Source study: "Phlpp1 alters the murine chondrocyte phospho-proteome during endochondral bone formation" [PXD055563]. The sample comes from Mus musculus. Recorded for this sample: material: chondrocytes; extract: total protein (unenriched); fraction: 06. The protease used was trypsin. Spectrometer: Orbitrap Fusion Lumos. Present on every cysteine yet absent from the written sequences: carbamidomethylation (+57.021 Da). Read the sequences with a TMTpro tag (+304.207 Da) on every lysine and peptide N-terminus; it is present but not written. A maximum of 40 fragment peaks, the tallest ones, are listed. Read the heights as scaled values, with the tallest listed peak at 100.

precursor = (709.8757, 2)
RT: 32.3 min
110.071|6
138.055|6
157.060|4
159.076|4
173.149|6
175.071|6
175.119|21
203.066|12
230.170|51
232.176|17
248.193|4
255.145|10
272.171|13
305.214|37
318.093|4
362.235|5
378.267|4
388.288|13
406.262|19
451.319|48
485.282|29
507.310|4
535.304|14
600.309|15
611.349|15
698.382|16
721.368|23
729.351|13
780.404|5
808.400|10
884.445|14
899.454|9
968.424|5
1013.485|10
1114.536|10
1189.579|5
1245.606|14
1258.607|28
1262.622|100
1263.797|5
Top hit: TEGESCK
Chance of being right: 0.99
PTMs: only the fixed ones; Formula: C46[13C]14H101N11[15N]4O21S; Calculated monoisotopic mass: 1417.7368 Da; Error: +0.0 ppm; Intensity explained: 36%; Bonds covered: 5 of 6; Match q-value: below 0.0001; Protein: Serotransferrin (TF, Q29443); Position in protein: 436-442; Organism: Bos taurus; Precursor neutral mass: 1417.737 Da
Fragment annotation:
- y1, 451.319
- whole tag, 305.214
- b4, 721.368
- b1, 406.262
- y3, 698.382
- y2, 611.349
- y5, 884.445
- b2, 535.304
- y6, 1013.485
- b5, 808.400
- b6, 968.424
- a5, 780.404
- a1, 378.267
- a2, 507.310